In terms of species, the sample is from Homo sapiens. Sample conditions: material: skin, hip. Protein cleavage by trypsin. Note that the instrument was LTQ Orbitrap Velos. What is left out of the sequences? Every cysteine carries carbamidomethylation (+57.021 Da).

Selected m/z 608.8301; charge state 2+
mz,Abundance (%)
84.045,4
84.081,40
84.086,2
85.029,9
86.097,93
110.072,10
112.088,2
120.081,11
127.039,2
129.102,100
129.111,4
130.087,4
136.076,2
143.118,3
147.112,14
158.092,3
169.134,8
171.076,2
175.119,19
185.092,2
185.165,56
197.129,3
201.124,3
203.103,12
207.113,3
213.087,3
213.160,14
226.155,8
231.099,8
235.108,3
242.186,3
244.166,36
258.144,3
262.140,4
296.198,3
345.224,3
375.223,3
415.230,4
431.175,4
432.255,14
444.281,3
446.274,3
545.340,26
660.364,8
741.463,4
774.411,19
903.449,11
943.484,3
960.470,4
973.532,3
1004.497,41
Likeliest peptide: VITENDISGIR - very strong
PTMs: none
Monoisotopic mass: 1215.6459 Da
Precursor mass error: -0.2 ppm
Backbone bonds with an ion: 8 of 10
Precursor neutral mass: 1215.646 Da
Residues the ladder does not order: V1-I2, G9-I10
What each peak is: 84.045 [imm. E-18], 86.097 [imm. L/I], 112.088 [imm. R-17], 158.092 [y1-17], 175.119 [y1], 185.165 [a2], 201.124 [internal IS], 203.103 [internal TE-28], 213.087 [internal TE-18], 213.160 [b2], 231.099 [internal TE], 258.144 [internal ISG], 296.198 [b3-18], 345.224 [y3], 415.230 [y4-17], 432.255 [y4], 545.340 [y5], 660.364 [y6], 774.411 [y7], 903.449 [y8], 1004.497 [y9]